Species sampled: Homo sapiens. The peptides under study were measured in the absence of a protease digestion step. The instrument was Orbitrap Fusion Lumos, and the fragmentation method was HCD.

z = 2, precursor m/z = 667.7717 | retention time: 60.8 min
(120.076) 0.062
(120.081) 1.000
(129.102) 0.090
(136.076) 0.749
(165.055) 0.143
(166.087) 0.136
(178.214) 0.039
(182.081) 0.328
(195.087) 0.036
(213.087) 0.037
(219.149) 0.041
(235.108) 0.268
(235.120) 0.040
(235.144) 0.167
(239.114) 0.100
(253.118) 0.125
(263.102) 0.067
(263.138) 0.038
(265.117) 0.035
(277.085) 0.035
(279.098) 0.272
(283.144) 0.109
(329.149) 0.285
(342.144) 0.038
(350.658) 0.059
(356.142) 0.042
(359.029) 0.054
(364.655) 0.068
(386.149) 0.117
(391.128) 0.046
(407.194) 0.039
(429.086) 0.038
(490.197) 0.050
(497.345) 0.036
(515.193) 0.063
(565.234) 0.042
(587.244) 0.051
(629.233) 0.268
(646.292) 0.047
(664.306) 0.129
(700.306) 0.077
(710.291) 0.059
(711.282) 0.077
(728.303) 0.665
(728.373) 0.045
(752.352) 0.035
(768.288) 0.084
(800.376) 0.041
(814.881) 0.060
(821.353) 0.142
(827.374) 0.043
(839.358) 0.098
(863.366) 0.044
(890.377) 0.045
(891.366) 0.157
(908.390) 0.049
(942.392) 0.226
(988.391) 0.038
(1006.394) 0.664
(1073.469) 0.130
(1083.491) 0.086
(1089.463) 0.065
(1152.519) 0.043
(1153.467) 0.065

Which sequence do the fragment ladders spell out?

Charge 2+ and m/z 667.7717 put the neutral mass of the precursor at 1333.529 Da.

The b-ion series, read from the N-terminus, with a start of 1.007 (one proton):
b2 239.114: +238.107 = a gap consistent with H + T
b3 386.149: +147.035 = M(+15.99)
b4 515.193: +129.044 = E
b5 629.233: +114.040 = N
b6 728.303: +99.070 = V
b7 891.366: +163.063 = Y
b8 1006.394: +115.028 = D
b9 1153.467: +147.073 = F
How far from the last b ion to MH+ minus water? 163.06 = Y

Combined: [238.107 Da]M[Oxidation]ENVYDFY. These steps give only the mass of each gap.

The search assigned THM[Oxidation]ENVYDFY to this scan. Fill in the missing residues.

Gap 238.107 -> TH (238.107)
The peptide's calculated mass is 1333.529 Da.

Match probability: 99%
What each peak is:
ion	m/z
y1 +Y	182.081
y2 +F	329.149
b2 +TH	239.114
b3 +M[Oxidation]	386.149
b4 +E	515.193
b5 +N	629.233
b6 +V	728.303
b6^2+	364.655
b7 +Y	891.366
b8 +D	1006.394
b9 +F	1153.467
b5-CH4SO	565.234
b6-CH4SO	664.306
b6-H2O	710.291
b6-NH3	711.282
b6-NH3^2+	356.142
b7-CH4SO	827.374
b8-CH4SO	942.392
b8-H2O	988.391
b9-CH4SO	1089.463
a6	700.306
a7	863.366
internal-DF-CO	235.108
internal-VY-CO	235.144
internal-DF	263.102
internal-VY	263.138
internal-M[Oxidation]E	277.085
internal-YD	279.098
internal-M[Oxidation]EN	391.128
internal-M[Oxidation]ENV	490.197
immonium F	120.081
immonium Y	136.076